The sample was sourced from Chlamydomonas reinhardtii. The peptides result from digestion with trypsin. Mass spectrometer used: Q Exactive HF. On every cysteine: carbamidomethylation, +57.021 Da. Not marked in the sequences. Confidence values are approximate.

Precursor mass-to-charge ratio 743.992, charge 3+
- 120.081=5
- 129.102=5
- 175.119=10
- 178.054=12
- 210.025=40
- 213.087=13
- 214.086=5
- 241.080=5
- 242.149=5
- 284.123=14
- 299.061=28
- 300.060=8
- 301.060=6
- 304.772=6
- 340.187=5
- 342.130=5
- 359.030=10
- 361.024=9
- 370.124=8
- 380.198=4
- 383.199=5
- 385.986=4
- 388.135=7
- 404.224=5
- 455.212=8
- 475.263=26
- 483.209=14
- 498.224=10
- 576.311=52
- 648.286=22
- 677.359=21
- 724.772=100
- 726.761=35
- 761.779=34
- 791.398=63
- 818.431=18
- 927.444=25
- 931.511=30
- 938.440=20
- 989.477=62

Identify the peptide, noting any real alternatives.
EEELFM(ox)PDAVDM(ox)NTTATQR
Match probability: 99%

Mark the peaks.
m/z 120.081: Imm-F
m/z 175.119: y1
m/z 241.080: b2-H2O
m/z 284.123: int(PDA)
m/z 370.124: b3-H2O
m/z 388.135: b3
m/z 404.224: y3
m/z 475.263: y4
m/z 483.209: b4-H2O
m/z 576.311: y5
m/z 648.286: b5
m/z 677.359: y6
m/z 791.398: y7
m/z 938.440: y8

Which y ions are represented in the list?
y1, y3, y4, y5, y6, y7 and y8.

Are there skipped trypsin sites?
No, none.

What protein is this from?
GTP-binding protein YPTC5 (YPTC5, Q39573), residues 182 to 200.

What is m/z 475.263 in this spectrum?
The ion observed at m/z 475.263 is y4. It represents the last 4 residues (ATQR), charge 1+.